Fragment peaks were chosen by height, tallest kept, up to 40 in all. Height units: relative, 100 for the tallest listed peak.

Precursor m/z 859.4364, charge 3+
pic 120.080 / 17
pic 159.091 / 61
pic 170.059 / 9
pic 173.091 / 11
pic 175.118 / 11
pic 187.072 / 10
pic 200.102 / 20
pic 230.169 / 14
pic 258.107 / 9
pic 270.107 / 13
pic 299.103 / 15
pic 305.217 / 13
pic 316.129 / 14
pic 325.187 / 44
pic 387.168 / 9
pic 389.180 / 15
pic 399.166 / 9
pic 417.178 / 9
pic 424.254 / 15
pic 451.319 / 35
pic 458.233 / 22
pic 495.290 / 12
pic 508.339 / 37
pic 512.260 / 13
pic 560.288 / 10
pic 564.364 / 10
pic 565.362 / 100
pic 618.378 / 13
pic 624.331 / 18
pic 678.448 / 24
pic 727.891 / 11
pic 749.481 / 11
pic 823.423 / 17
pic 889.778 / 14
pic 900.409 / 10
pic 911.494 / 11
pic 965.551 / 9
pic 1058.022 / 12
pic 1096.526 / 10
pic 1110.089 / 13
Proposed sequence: AQPVQVAEGSEPDGFWEALGGK(+304.21) - 0.90
Elemental formula: C109[13C]7H175N27[15N]2O37 | Precursor error: -0.2 ppm | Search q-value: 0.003 | Protein's organism: Homo sapiens | Precursor neutral mass: 2575.287 Da
Peak assignments: 451.319 -> y1, 508.339 -> y2, 565.362 -> y3, 678.448 -> y4, 749.481 -> y5, 200.102 -> b2, 823.423 -> b8, 1096.526 -> b11, 187.072 -> int. EG, 258.107 -> int. AEG, 270.107 -> int. PDG, 316.129 -> int. WE, 325.187 -> int. QPV, 387.168 -> int. WEA, 417.178 -> int. PDGF, 424.254 -> int. PVQV, 495.290 -> int. PVQVA, 624.331 -> int. PVQVAE, 120.080 -> immonium F, 159.091 -> immonium W

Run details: Organism: Homo sapiens. The peptides result from digestion with trypsin. Instrument: Orbitrap Astral, HCD.